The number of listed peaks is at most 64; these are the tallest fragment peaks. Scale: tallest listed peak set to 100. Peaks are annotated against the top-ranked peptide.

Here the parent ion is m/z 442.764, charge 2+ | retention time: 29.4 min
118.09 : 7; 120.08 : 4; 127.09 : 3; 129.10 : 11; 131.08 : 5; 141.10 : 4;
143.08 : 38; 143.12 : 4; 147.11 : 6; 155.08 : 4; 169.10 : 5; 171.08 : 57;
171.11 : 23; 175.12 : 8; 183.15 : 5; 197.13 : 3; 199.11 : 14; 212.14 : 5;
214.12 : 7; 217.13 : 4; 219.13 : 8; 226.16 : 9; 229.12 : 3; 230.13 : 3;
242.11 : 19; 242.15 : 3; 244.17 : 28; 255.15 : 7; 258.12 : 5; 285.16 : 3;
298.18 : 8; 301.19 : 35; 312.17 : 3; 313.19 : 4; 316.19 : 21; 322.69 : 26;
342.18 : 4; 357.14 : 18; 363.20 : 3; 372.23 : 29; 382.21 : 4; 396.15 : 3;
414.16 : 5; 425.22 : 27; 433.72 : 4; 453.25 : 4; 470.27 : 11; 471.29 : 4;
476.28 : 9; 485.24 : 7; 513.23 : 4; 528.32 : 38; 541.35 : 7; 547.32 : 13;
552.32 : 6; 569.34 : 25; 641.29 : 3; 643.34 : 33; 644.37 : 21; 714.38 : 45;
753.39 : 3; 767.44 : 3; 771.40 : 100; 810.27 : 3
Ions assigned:
569.34,b5
316.19,y3
470.27,b4
219.13,y2
298.18,y3-H2O
118.09,y1
541.35,a5
552.32,b5-NH3
453.25,b4-NH3
767.44,b7
Proposed sequence: KQNVVPTV
Posterior probability: 60%
Measured neutral mass: 883.513 Da

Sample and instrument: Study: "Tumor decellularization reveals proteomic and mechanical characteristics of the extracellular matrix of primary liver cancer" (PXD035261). Species sampled: Homo sapiens. The peptides result from digestion with trypsin. Instrument and fragmentation method: Orbitrap Fusion Lumos, HCD.